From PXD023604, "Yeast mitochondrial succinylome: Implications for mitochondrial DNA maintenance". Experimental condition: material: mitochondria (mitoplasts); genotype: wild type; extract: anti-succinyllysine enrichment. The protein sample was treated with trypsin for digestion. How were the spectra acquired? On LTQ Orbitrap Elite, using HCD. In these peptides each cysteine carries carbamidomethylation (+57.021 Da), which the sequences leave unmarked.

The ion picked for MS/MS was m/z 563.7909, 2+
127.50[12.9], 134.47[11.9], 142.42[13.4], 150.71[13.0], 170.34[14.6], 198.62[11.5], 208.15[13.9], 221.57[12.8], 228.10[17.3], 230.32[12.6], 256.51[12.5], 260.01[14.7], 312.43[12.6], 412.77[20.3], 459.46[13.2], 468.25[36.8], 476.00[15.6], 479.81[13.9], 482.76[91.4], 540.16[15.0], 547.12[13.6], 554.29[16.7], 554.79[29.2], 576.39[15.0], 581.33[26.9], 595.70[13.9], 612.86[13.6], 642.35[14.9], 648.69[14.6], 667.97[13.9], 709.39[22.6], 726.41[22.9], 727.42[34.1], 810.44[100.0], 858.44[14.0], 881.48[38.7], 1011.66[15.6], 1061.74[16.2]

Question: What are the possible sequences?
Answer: GSTATQLSSFK
ID confidence: very high

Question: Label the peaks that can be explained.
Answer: 228.10 is b3-H2O, 468.25 is y4, 482.76 is y9-H2O²⁺, 554.79 is precursor-H2O²⁺, 581.33 is y5, 709.39 is y6, 810.44 is y7, 881.48 is y8

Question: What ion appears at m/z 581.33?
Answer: The ion y5 accounts for m/z 581.33: the last 5 residues (LSSFK), charge 1+.